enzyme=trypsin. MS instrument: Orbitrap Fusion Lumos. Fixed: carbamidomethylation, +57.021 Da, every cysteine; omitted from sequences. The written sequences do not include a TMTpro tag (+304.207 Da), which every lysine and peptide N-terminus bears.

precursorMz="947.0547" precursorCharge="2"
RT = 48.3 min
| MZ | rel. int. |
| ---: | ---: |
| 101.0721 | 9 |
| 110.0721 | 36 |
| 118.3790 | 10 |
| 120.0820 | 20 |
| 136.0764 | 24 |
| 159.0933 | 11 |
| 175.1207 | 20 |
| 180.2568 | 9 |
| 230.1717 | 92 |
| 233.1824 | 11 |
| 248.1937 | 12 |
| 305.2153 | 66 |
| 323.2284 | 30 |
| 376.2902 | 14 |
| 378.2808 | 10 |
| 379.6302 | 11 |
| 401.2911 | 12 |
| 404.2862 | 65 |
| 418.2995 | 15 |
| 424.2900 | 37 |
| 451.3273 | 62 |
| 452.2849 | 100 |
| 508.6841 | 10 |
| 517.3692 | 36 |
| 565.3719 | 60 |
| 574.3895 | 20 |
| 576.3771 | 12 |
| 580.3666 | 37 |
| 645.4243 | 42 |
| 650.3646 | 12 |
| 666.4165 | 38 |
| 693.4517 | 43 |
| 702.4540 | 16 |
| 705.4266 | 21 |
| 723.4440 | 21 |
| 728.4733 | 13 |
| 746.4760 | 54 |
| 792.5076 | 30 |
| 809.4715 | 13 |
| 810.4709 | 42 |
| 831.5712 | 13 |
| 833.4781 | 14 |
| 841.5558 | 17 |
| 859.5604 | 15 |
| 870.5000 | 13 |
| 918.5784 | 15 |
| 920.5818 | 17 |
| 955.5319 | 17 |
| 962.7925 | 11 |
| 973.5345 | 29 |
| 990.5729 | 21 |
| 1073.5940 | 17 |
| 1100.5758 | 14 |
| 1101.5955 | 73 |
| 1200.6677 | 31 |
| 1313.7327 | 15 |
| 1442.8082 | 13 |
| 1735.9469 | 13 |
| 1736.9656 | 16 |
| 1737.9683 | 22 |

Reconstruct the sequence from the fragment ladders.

Precursor neutral mass is 1892.095 Da (m/z 947.0547, charge state 2+).

y ladder from the C-terminus, baseline water + proton = 19.018:
y1 451.3273: +432.3095 = K(+304.21)
y2 580.3666: +129.0393 = E
y3 693.4517: +113.0851 = L/I
y4 792.5076: +99.0559 = V
y5 920.5818: +128.0742 = Q
The last y ion falls 972.52 short of MH+, which corresponds to unidentified residues

With a proton (1.007) as the starting point, the b ladder from the N-terminus reads:
b1 452.2849: +451.2776 = F with the terminal +304.21
b2 565.3719: +113.0870 = L/I
b3 666.4165: +101.0446 = T
b4 723.4440: +57.0275 = G
b5 810.4709: +87.0269 = S
b6 973.5345: +163.0636 = Y
b7 1101.5955: +128.0610 = Q
b8 1200.6677: +99.0722 = V
b9 1313.7327: +113.0650 = L/I
What remains between the final b ion and the whole peptide (MH+, less water)? 561.36 = a gap that fits E + K(+304.21) (order open)

FLTGSYQVLEK is the matched peptide, and its calculated mass is 1892.090 Da. The mass differences alone cannot distinguish L from I.

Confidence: high
Fragment annotation: 101.07 imm Q, 120.08 imm F, 136.08 imm Y, 305.22 tag ion, 424.29 a(1), 451.33 y(1), 452.28 b(1), 565.37 b(2), 580.37 y(2), 666.42 b(3), 693.45 y(3), 705.43 b(4)-H2O, 723.44 b(4), 792.51 y(4), 810.47 b(5), 920.58 y(5), 955.53 b(6)-H2O, 973.53 b(6), 1101.60 b(7), 1200.67 b(8), 1313.73 b(9), 1442.81 b(10)